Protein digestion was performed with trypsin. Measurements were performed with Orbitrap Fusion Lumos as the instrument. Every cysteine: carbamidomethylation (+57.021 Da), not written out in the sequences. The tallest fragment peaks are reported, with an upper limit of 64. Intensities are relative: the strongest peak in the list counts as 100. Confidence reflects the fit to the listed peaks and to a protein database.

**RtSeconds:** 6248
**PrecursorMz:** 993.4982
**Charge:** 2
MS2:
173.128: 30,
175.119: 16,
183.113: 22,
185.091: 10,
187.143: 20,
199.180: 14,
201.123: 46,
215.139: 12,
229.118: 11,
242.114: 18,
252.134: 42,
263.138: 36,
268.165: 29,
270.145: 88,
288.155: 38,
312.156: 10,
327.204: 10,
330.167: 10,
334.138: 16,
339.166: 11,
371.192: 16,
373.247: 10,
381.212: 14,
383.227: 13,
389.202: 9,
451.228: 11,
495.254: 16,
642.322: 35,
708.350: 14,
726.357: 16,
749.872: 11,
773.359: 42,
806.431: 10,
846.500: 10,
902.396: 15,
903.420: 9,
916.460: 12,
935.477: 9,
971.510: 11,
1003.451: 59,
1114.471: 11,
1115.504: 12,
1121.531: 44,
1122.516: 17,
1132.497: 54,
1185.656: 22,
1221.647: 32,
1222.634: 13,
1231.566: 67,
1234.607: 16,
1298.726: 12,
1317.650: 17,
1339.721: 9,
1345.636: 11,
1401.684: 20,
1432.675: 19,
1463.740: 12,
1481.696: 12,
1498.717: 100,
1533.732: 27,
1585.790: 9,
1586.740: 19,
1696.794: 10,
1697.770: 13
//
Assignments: -
Proposed peptides: no reliable match
Measured neutral mass: 1984.982 Da